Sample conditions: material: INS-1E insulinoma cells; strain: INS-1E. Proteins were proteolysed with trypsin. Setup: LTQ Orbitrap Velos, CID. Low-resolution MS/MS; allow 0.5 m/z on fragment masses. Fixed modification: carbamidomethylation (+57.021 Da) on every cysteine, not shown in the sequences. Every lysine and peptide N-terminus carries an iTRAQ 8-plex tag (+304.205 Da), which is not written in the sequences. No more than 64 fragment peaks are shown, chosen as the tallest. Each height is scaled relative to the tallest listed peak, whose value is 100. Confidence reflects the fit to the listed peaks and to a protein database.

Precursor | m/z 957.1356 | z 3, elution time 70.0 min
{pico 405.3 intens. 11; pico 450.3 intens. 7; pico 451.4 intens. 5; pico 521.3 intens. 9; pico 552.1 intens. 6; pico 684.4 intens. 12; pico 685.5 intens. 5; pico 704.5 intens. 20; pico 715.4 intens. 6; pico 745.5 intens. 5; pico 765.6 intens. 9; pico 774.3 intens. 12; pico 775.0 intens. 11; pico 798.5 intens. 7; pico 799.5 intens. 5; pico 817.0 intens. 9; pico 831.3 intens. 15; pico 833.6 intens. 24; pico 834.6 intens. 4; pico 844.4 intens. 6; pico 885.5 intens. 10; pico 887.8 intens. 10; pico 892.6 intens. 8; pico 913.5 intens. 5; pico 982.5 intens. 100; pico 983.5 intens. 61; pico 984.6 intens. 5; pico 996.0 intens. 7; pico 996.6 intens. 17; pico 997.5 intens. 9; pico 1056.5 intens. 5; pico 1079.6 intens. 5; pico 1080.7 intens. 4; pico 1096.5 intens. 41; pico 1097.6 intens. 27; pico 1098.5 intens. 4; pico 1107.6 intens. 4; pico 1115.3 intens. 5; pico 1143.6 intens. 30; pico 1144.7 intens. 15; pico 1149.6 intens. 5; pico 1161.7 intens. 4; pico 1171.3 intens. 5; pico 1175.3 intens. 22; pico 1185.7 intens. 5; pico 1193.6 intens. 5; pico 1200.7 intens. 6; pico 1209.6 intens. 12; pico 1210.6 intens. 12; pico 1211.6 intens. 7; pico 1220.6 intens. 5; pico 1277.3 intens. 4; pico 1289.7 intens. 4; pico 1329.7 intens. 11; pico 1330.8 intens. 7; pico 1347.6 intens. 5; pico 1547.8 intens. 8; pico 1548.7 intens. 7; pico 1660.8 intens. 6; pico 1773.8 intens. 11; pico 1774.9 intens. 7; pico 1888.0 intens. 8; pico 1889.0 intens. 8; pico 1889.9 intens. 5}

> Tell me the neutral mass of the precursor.
2868.385 Da, which is the difference m/z − 1.00728 multiplied by 3.

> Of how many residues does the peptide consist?
Peptide length = 21 residues.

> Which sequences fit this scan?
TQAVEYFGEW[Dioxidation]ILNPSNYAFQR
Confidence: 90%

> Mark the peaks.
450.3: y(3); 521.3: y(4); 684.4: y(5); 685.5: y(5) isotope; 704.5: b(4); 765.6: b(10)-H2O++; 774.3: b(10)++; 798.5: y(6); 831.3: b(11)++; 833.6: b(5); 834.6: b(5) isotope; 885.5: y(7); 887.8: b(12)++; 982.5: y(8); 983.5: y(8) isotope; 996.6: b(6); 997.5: b(6) isotope; 1096.5: y(9); 1097.6: y(9) isotope; 1143.6: b(7); 1144.7: b(7) isotope; 1175.3: b(17)++; 1200.7: b(8); 1209.6: y(10); 1210.6: b(18)++; 1329.7: b(9); 1330.8: b(9) isotope; 1547.8: b(10); 1548.7: b(10) isotope; 1660.8: b(11); 1773.8: b(12); 1774.9: b(12) isotope; 1888.0: b(13); 1889.0: b(13) isotope

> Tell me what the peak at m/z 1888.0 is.
The ion b(13) accounts for m/z 1888.0: the first 13 residues (TQAVEYFGEWILN), charge 1+.

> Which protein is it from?
MAP kinase-activating death domain protein (Madd, O08873, Rattus norvegicus), residues 544 to 564.

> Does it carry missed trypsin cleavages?
Zero.